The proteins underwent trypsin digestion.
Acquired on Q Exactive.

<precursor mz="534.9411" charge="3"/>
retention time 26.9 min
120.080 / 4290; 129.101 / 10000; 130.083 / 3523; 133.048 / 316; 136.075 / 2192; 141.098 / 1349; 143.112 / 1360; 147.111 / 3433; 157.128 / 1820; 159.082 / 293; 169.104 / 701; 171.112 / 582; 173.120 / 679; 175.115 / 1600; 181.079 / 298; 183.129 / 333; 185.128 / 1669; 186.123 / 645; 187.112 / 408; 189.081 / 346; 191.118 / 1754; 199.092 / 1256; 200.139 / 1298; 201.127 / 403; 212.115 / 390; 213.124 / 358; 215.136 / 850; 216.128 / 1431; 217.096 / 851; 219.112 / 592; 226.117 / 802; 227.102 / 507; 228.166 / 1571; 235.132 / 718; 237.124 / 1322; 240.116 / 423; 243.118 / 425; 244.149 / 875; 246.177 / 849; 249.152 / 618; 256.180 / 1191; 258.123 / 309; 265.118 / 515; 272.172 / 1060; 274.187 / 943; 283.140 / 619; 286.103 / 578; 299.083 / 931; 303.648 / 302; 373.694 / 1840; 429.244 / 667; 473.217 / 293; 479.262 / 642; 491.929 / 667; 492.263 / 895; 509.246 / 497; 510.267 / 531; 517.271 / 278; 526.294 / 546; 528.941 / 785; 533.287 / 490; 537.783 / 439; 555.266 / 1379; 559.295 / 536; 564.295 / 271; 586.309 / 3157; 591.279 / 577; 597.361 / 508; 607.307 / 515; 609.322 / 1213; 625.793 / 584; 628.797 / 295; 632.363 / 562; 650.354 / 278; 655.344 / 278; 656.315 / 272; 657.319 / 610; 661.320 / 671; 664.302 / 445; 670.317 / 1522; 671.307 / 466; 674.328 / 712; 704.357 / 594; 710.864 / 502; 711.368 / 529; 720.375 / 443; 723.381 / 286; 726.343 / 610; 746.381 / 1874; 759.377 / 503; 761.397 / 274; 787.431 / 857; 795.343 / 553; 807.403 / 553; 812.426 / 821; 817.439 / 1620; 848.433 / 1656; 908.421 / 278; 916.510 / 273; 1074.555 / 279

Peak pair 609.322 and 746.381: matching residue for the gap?
Observed 137.059, residue mass 137.059, matched to histidine (H).

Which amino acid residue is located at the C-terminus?
Residue: lysine (K).

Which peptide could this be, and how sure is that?
1. [+42.0106]-SSSKPAGSIHDFTVK (prob. 99%)

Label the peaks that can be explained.
120.080 → immonium F
129.101 → y1-H2O
147.111 → y1
226.117 → internal-PAG
246.177 → y2
286.103 → b3-H2O
373.694 → y6(2+)
491.929 → y14(3+)
492.263 → y14(3+)+i
528.941 → precursor-H2O(3+)
537.783 → y10(2+)
555.266 → b11(2+)
586.309 → y11(2+)
609.322 → y5
628.797 → b12(2+)
650.354 → y12(2+)
657.319 → b7
670.317 → b13-H2O(2+)
726.343 → b8-H2O
746.381 → y6
1074.555 → y10